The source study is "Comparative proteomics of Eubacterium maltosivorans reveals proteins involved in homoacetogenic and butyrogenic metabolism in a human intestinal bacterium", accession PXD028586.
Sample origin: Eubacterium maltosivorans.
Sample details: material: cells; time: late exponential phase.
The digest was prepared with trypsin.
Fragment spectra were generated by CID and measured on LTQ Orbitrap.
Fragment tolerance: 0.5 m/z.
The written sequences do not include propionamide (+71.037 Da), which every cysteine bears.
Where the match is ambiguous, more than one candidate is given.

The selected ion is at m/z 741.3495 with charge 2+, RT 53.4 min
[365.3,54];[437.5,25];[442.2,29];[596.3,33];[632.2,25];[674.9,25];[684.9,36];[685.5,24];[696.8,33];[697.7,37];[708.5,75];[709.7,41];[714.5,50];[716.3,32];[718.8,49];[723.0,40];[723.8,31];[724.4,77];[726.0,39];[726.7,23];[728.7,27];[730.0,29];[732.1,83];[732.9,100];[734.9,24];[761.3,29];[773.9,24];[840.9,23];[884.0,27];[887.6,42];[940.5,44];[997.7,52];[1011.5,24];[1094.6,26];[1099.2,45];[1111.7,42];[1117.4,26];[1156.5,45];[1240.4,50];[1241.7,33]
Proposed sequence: LQENGTMTEISMK (almost certain)
Mods: none; Chemical formula: C60H104N16O23S2; Calculated monoisotopic mass: 1480.6902 Da; Intensity explained: 26%; Backbone bonds with an ion: 6 of 12; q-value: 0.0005; Protein match: Amino acid ABC transporter substrate-binding protein (CPZ25_001720, A0A4P9C3Y4); Residues: 249-261; Protein's organism: Eubacterium maltosivorans
Peak identities: 732.1 -> p-H2O++; 708.5 -> y6+; 365.3 -> y3+; 997.7 -> y9+; 940.5 -> y8+; 1111.7 -> y10+; 684.9 -> y12++; 1094.6 -> y10-NH3+